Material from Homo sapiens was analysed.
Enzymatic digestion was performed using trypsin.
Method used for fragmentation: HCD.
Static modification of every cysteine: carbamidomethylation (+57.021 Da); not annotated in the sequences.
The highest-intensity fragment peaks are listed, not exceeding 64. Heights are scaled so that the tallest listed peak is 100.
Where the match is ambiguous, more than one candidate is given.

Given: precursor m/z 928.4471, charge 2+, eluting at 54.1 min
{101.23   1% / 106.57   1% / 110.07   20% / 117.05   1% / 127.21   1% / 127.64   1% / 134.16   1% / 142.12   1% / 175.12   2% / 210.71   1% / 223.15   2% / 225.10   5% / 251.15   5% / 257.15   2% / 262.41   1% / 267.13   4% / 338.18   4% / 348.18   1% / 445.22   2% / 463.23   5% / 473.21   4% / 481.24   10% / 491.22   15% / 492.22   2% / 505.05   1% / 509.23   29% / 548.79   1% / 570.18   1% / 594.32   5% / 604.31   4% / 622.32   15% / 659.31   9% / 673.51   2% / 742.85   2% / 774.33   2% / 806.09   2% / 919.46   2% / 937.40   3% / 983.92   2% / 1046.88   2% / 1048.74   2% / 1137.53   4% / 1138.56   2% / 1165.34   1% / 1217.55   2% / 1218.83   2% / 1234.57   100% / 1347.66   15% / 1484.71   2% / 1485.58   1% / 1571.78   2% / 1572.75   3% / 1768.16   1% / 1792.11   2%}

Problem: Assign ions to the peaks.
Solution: y1+ 175.12, y2+ 338.18, y5+ 659.31, y6+ 774.33, y7+ 937.40, y9+ 1137.53, y10+ 1234.57, y11+ 1347.66, y12+ 1484.71, y12++ 742.85, b4+ 509.23, b5+ 622.32, y10-NH3+ 1217.55, b2-H2O+ 267.13, b4-H2O+ 491.22, b5-H2O+ 604.31, a2+ 257.15, a4+ 481.24, a5+ 594.32, internal HL-CO 223.15, internal SH 225.10, internal HL 251.15, imm H 110.07

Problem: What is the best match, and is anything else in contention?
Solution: [Acetyl]-ELSHLPSLYDYSAYR, high, 99%

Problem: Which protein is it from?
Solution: Complement component C7 (C7, P10643), residues 279 to 293.

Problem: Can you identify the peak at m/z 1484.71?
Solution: The peak at m/z 1484.71 comes from y12+, that is, the last 12 residues (HLPSLYDYSAYR), charge 1+.

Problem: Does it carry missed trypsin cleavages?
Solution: No missed cleavages.

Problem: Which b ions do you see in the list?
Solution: b4 and b5.